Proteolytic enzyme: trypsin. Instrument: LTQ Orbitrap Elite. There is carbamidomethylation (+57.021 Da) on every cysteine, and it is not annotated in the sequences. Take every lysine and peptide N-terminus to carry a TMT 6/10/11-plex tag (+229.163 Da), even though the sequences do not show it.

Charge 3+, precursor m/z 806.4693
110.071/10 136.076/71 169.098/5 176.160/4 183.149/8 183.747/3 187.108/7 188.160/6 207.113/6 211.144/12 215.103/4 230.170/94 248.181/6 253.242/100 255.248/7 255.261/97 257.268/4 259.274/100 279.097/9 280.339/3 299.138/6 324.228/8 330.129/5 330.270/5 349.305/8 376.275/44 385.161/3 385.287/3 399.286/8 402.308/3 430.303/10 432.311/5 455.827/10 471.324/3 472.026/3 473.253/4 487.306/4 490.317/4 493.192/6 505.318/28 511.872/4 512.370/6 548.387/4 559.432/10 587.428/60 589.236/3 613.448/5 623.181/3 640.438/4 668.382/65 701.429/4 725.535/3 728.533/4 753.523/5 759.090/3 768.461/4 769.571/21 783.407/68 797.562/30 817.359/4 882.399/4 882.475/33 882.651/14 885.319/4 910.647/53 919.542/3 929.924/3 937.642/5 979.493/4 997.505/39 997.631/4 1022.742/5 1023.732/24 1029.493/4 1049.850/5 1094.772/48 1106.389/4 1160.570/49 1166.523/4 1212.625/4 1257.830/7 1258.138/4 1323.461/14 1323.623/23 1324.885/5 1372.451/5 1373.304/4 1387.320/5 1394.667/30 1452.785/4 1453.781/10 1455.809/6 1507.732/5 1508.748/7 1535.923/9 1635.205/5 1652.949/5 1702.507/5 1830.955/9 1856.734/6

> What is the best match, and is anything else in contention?
1. KPLIIAYYDVDYEK (99%)

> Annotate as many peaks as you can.
136.076 imm(Y) | 183.149 int(PL-CO) | 187.108 int(DV-CO) | 211.144 int(PL) | 215.103 int(DV) | 230.170 intact tag | 279.097 int(YD) | 324.228 int(PLI) | 330.129 int(DVD) | 376.275 y1 | 399.286 b3^2 | 455.827 b4^2 | 487.306 y2-H2O | 493.192 int(YDVD) | 505.318 y2 | 512.370 b5^2 | 559.432 a1 | 587.428 b1 | 668.382 y3 | 768.461 b9^2 | 769.571 a3 | 783.407 y4 | 797.562 b3 | 882.475 y5 | 882.651 a4 | 910.647 b4 | 979.493 y6-H2O | 997.505 y6 | 1023.732 b5 | 1094.772 b6 | 1160.570 y7 | 1257.830 b7 | 1323.623 y8 | 1394.667 y9 | 1535.923 b9 | 1830.955 y13

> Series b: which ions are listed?
b1, b3, b4, b5, b6, b7 and b9.

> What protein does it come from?
Protein disulfide-isomerase (MGAL_10B041861, A0A8B6G1S8), residues 247 to 260.